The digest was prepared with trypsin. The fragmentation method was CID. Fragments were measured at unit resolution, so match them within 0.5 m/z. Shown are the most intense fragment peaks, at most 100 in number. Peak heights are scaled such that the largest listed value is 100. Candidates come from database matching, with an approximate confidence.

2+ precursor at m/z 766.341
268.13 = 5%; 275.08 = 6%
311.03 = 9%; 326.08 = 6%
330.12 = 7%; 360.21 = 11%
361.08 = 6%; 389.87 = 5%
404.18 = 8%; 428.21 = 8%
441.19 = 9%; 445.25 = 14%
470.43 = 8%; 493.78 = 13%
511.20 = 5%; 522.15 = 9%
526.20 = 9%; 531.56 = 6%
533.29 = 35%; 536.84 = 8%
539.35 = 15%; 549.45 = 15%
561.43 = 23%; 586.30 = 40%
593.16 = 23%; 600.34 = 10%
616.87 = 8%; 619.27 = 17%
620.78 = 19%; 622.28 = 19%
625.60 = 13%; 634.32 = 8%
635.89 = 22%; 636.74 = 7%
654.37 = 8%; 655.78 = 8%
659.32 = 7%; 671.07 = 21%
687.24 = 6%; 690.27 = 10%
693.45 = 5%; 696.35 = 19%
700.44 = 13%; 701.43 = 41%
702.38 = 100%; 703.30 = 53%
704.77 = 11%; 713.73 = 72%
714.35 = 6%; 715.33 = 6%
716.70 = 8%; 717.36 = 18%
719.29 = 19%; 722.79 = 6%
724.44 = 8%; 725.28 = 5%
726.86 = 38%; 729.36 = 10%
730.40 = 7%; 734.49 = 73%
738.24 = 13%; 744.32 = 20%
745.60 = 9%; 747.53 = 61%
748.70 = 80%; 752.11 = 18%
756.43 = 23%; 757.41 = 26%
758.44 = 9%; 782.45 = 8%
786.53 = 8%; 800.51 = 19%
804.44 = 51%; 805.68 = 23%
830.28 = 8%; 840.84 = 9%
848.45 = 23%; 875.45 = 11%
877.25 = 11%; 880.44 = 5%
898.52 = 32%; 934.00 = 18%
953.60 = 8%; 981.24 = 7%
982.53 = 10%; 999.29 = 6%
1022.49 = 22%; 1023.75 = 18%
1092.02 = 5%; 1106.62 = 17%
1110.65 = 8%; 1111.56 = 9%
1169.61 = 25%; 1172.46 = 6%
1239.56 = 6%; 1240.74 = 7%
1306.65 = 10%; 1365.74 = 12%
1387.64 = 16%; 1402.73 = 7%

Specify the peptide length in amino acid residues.
Peptide length = 14 residues.

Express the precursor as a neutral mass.
1530.667 Da, calculated as (m/z − 1.00728) × 2.

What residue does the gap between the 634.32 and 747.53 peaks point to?
The difference is 113.21, which corresponds to leucine or isoleucine (L/I), residue mass 113.08.

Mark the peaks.
y3 +EQK = 404.18, y4 +E = 533.29, y5 +T = 634.32, y6 +L = 747.53, y7 +G = 804.44, y8 +A = 875.45, y9 +M[Oxidation] = 1022.49, y10 +M[Oxidation] = 1169.61, y11 +A = 1240.74, y12 2+ +Y = 702.38, b9 = 898.52, y7-H2O = 786.53, b9-H2O = 880.44, b11-H2O = 1110.65, b12-H2O = 1239.56, parent-H2O 2+ = 757.41

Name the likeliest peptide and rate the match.
GAYAM[Oxidation]M[Oxidation]AGLTEEQK
Confidence: 99%
Lower-ranked matches: nothing close